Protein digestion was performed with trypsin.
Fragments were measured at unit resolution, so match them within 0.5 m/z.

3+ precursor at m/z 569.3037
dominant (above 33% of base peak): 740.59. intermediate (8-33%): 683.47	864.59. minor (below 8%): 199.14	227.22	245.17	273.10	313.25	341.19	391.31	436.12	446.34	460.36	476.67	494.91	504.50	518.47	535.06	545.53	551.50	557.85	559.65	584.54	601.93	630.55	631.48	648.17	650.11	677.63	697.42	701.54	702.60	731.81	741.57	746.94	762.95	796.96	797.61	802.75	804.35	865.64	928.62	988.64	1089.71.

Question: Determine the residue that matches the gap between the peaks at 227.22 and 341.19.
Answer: The separation is 113.97, consistent with asparagine (N) at residue mass 114.04.

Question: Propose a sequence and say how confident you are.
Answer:
1) LLNYITPDKVHVMY 0.99

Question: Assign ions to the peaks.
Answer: a2 at 199.14; b2 at 227.22; b3 at 341.19; y8²⁺ at 494.91; y9²⁺ at 545.53; y10²⁺ at 601.93; y11²⁺ at 683.47; b12²⁺ at 697.42; y12²⁺ at 740.59; b13²⁺ at 762.95; y13²⁺ at 796.96; y8 at 988.64; y9 at 1089.71

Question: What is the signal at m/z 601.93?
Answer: Assignment for m/z 601.93: y10²⁺, i.e. the last 10 residues (ITPDKVHVMY), charge 2+.

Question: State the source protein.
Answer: FeS assembly ATPase SufC (sufC, A0A0H3K7Q2), residues 208 to 221.

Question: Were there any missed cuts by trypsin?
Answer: The chain stayed uncut after K9, which makes 1.

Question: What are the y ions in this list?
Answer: y8, y9, y10, y11, y12 and y13.